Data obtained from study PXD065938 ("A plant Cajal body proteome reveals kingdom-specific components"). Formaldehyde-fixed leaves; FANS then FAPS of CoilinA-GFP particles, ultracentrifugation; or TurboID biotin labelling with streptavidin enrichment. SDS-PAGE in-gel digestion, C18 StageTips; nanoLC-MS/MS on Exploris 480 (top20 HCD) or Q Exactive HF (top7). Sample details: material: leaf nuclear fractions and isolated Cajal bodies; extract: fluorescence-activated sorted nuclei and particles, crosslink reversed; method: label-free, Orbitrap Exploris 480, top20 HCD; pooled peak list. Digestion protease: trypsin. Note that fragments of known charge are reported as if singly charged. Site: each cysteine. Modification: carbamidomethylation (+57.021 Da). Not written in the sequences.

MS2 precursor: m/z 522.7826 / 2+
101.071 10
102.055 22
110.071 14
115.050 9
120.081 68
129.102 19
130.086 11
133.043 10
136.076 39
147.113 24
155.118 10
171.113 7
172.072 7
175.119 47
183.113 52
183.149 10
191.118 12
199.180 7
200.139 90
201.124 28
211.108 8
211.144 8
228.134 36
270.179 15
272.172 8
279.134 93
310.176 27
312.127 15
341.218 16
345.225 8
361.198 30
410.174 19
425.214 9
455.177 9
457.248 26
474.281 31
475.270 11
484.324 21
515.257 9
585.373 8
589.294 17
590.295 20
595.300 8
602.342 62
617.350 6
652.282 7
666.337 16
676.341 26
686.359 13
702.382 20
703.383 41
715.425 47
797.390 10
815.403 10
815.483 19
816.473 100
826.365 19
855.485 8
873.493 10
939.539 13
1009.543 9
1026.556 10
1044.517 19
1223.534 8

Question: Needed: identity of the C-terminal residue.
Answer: R, arginine.

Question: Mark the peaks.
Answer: y6 (816.473), y4 (602.342), y5 (715.425), y1 (175.119), y3 (474.281), y2 (361.198), b5-18 (312.127), y7 (873.493), imm. Q (101.071), b6-18 (425.214), b2 (115.050), y7-18 (855.485), b3 (172.072)

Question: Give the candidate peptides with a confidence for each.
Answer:
#1 GGGGTLQIWR - 99%

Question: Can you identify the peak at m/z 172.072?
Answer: The ion b3 accounts for m/z 172.072: the first 3 residues (GGG), charge 1+.

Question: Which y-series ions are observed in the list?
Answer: y1, y2, y3, y4, y5, y6 and y7.